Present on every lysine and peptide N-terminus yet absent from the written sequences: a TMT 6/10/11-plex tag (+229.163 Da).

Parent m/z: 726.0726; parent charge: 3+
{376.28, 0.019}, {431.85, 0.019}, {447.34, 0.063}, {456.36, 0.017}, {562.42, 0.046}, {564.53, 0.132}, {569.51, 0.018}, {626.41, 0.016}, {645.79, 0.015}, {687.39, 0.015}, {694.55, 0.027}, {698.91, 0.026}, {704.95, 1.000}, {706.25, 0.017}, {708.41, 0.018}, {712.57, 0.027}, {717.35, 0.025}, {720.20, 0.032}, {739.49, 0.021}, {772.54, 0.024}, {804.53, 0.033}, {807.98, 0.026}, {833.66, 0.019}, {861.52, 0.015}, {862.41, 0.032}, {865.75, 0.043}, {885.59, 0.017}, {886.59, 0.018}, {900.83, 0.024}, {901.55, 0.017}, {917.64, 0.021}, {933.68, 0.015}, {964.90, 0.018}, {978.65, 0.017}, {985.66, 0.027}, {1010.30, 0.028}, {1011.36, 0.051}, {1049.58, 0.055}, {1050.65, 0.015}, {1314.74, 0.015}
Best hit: LILGLM(+15.99)M(+31.99)PPAHYDAK
Conf.: 0.90
Mods: oxidation on M6 and dioxidation on M7; Mass error: +5.6 ppm; Matched intensity: 29%; Cleavages seen: 11 of 14; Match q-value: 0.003; Protein: Annexin A6 (ANXA6, P08133); Location: 428-442; Protein's organism: Homo sapiens; Precursor neutral mass: 2175.196 Da
Matched peaks: 376.28 -> y1, 447.34 -> y2, 562.42 -> y3, 862.41 -> y5, 564.53 -> y8^2, 804.53 -> y12^2, 917.64 -> y14^2, 456.36 -> b2, 626.41 -> b4, 739.49 -> b5, 886.59 -> b6, 1049.58 -> b7, 1314.74 -> b10, 807.98 -> b12^2, 900.83 -> b14^2, 717.35 -> b11-H2O^2, 720.20 -> p-H2O^3, 1050.65 -> b7 M+1

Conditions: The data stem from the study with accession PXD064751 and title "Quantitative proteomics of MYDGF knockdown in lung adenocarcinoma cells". The origin of the sample is Homo sapiens. Proteins were subjected to digestion with trypsin. Instrument used: Orbitrap Fusion Lumos. Fragmentation used: CID. Fragments were measured at unit resolution, so match them within 0.5 m/z.